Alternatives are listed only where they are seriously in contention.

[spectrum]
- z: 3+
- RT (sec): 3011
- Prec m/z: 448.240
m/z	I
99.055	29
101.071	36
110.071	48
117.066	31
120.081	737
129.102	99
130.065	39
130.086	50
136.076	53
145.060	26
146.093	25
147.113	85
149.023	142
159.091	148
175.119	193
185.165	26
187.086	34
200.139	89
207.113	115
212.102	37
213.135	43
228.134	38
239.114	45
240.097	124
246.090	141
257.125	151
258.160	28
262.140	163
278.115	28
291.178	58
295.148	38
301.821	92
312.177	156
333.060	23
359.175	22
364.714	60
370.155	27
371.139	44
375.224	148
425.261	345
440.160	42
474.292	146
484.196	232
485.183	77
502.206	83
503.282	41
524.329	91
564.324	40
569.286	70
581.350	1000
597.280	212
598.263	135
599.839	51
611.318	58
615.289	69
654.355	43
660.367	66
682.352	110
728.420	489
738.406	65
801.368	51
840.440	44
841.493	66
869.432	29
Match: QQMNIFGVIHR (confident)
PTMs: none; Calculated mass: 1341.6976 Da; Matched intensity: 69%; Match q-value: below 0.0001; Species: Sordaria macrospora
Fragment assignments: y1 = 175.12; y2 = 312.18; y3 = 425.26; y3++ = 213.14; y4 = 524.33; y5 = 581.35; y5++ = 291.18; y6 = 728.42; y6++ = 364.71; y7 = 841.49; b2 = 257.13; b4 = 502.21; b5 = 615.29; y2-NH3 = 295.15; y5-NH3 = 564.32; b2-H2O = 239.11; b2-NH3 = 240.10; b3-H2O = 370.16; b3-NH3 = 371.14; b4-H2O = 484.20; b4-NH3 = 485.18; b5-H2O = 597.28; b5-NH3 = 598.26; b7-H2O = 801.37; a1 = 101.07; NI-CO internal = 200.14; NI internal = 228.13; MN internal = 246.09; MNI internal = 359.18; immonium H = 110.07; immonium F = 120.08

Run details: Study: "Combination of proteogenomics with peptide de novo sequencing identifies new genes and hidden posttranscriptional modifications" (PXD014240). This one is from Sordaria macrospora. Conditions of this sample: strain: R19027 (wild type); genotype: wild type; genome: PRJNA391581; material: mycelium; time: 7 days; medium: BMM liquid medium; method: trypsin digestion, pH 8. Digestion of the proteins employed trypsin.